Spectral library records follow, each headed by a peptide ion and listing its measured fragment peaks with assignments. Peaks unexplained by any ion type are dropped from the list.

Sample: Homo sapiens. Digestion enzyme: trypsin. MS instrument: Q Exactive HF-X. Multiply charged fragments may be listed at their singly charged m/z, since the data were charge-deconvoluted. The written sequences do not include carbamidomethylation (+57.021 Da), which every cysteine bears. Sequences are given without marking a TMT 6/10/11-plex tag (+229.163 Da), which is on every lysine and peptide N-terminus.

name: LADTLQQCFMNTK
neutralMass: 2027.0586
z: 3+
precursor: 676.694
data:
  101.071: 29  # imm(Q)
  104.053: 8  # imm(M)
  120.081: 69  # imm(F)
  133.043: 23  # imm(C(cam))
  230.171: 100  # tag ion
  242.150: 5  # LQ internal
  257.125: 6  # QQ internal
  315.260: 6  # a1
  343.255: 14  # b1
  376.277: 55  # y1
  414.293: 10  # b2
  477.325: 28  # y2
  529.320: 52  # b3
  574.339: 13  # y3-NH3
  591.368: 41  # y3
  602.373: 6  # a4
  612.357: 19  # b4-H2O
  630.368: 73  # b4
  705.382: 7  # y4-NH3
  715.457: 11  # a5
  722.409: 25  # y4
  725.441: 11  # b5-H2O
  743.452: 51  # b5
  869.477: 12  # y5
  871.512: 29  # b6
  999.571: 9  # b7
  1029.508: 5  # y6
  1159.600: 5  # b8
Certainty: confident, 99%

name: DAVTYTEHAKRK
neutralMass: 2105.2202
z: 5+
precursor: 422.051
data:
  110.072: 11  # imm(H)
  112.087: 5  # imm(R-NH3)
  136.076: 24  # imm(Y)
  230.171: 44  # tag ion
  345.198: 55  # b1
  376.277: 10  # y1
  388.240: 35  # a2
  416.235: 100  # b2
  487.309: 11  # a3
  515.304: 31  # b3
  532.379: 5  # y2
  598.342: 4  # b4-H2O
  616.352: 6  # b4
  872.610: 5  # y3-NH3
  943.651: 11  # y4-NH3
  1080.707: 12  # y5-NH3
  1097.733: 24  # y5
  1226.776: 10  # y6
  1310.797: 10  # y7-NH3
  1327.824: 71  # y7
  1472.867: 8  # y8-H2O
  1490.887: 80  # y8
  1573.919: 11  # y9-H2O
  1591.936: 81  # y9
Certainty: confident, 99%

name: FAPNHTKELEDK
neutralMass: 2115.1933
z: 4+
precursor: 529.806
data:
  110.071: 100  # imm(H)
  120.081: 8  # imm(F)
  230.171: 99  # tag ion
  349.245: 8  # a1
  376.276: 42  # y1
  377.239: 32  # b1
  420.282: 10  # a2
  448.277: 60  # b2
  459.314: 4  # TK internal
  487.309: 5  # KE internal
  491.303: 18  # y2
  588.355: 4  # TKE internal
  602.336: 4  # y3-H2O
  620.347: 18  # y3
  631.378: 13  # a4
  659.373: 48  # b4
  733.432: 10  # y4
  768.438: 4  # a5
  779.404: 13  # b5-NH3
  796.431: 6  # b5
  844.462: 5  # y5-H2O
  862.475: 8  # y5
  880.455: 4  # b6-NH3
  897.480: 4  # b6
  1237.723: 8  # b7-NH3
  1320.783: 28  # y7
  1366.760: 12  # b8-NH3
  1439.829: 7  # y8-H2O
  1571.878: 4  # y9
Certainty: confident, 99%

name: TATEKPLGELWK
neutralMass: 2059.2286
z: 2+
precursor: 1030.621
data:
  230.171: 85  # tag ion
  303.224: 4  # a1
  331.219: 11  # b1
  374.262: 3  # a2
  376.277: 29  # y1
  402.256: 9  # b2
  503.305: 6  # b3
  562.356: 16  # y2
  604.352: 3  # a4
  632.347: 11  # b4
  675.441: 10  # y3
  685.411: 8  # TEKP internal
  804.484: 2  # y4
  861.506: 8  # y5
  961.611: 8  # a5
  989.606: 21  # b5
  1053.632: 2  # y7-H2O
  1071.643: 27  # y7
  1171.747: 3  # a7
  1199.745: 5  # b7
  1256.764: 3  # b8
  1357.812: 4  # a9
  1385.808: 16  # b9
  1428.902: 12  # y8
  1470.895: 3  # a10
  1498.892: 9  # b10
  1557.944: 3  # y9
  1658.992: 4  # y10
  1684.971: 4  # b11
  1730.030: 6  # y11
  2060.242: 100  # prec
Certainty: confident, 99%